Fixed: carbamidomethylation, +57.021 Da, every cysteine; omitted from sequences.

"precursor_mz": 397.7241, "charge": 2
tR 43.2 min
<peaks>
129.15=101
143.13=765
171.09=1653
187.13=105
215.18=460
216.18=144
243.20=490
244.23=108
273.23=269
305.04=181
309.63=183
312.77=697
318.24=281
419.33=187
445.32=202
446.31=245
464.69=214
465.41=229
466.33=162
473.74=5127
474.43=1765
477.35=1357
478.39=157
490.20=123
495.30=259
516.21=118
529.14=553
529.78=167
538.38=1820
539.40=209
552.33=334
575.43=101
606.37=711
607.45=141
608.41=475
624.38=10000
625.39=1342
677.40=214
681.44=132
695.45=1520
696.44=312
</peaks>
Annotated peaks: 477.35: y5, 624.38: y6, 312.77: y6^2, 695.45: y7, 171.09: b2, 318.24: b3, 606.37: y6-H2O, 677.40: y7-H2O, 143.13: a2, 478.39: y5 13C, 625.39: y6 13C, 696.44: y7 13C
Possible identities: {"VAFTATGK": "very strong"}
Theoretical neutral mass: 793.4334 Da
Precursor mass error: +0.3 ppm
Bonds covered: 3 of 7
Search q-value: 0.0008
Species: Bdellovibrio bacteriovorus
Neutral mass: 793.434 Da
Stretches of unproven order: T4-K8

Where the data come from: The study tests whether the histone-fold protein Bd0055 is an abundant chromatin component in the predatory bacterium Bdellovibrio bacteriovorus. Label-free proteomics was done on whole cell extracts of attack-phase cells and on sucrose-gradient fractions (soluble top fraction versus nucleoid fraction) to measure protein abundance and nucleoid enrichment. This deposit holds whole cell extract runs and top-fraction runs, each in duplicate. Experimental condition: organism: Bdellovibrio bacteriovorus; material: cells; extract: sucrose gradient top fraction (soluble cytosolic proteins); method: LTQ Orbitrap Velos, CID, 120 min stepped gradient. Proteins were proteolysed with trypsin. For these spectra the fragmentation method was CID. The fragment scans are low resolution (about ±0.5 m/z).